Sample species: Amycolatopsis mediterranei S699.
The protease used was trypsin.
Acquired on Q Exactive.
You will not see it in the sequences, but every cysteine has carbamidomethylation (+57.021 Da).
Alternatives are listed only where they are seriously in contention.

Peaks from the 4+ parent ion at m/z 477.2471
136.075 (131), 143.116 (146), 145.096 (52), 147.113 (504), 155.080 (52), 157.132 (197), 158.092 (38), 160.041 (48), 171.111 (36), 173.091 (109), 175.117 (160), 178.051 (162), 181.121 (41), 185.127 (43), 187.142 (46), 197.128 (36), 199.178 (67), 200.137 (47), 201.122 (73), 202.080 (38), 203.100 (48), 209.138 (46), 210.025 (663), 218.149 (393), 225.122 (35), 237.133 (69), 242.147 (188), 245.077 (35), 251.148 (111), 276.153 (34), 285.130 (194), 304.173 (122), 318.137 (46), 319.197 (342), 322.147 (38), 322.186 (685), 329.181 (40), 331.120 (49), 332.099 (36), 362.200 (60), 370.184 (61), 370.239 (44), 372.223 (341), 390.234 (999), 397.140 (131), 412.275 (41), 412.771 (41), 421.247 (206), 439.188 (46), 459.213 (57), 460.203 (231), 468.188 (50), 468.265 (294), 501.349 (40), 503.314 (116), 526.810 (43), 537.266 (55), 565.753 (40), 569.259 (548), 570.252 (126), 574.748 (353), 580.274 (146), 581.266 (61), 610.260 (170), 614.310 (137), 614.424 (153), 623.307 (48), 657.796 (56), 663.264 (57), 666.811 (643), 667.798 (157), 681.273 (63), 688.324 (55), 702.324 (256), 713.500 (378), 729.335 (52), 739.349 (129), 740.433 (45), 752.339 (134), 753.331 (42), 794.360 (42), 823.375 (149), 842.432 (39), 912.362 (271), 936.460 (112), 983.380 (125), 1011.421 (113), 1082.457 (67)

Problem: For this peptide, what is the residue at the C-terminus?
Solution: Lysine, K.

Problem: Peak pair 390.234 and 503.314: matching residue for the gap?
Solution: It works out to 113.080, which fits leucine or isoleucine (L/I) (residue mass 113.084).

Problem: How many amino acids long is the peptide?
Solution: 19 residues.

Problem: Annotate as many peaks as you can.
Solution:
147.113,y1
218.149,y2
319.197,y3
390.234,y4
503.314,y5
185.127,b2
322.186,b3
421.247,b4
623.307,b6
752.339,b7
823.375,b8
936.460,b9
537.266,b10²⁺
666.811,b13²⁺
702.324,b14²⁺
200.137,y2-H2O
201.122,y2-NH3
372.223,y4-H2O
304.173,b3-H2O
657.796,b13-H2O²⁺
157.132,a2
331.120,int GSDA
439.188,int HVSD

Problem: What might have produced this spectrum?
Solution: AIHVSDEALHGSDAIATAK (confident, 99%)

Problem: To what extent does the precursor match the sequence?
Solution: 0.0 ppm, based on a calculated m/z of 477.2471.

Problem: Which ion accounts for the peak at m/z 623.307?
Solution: Peak m/z 623.307 -> b6: the first 6 residues (AIHVSD), charge 1+.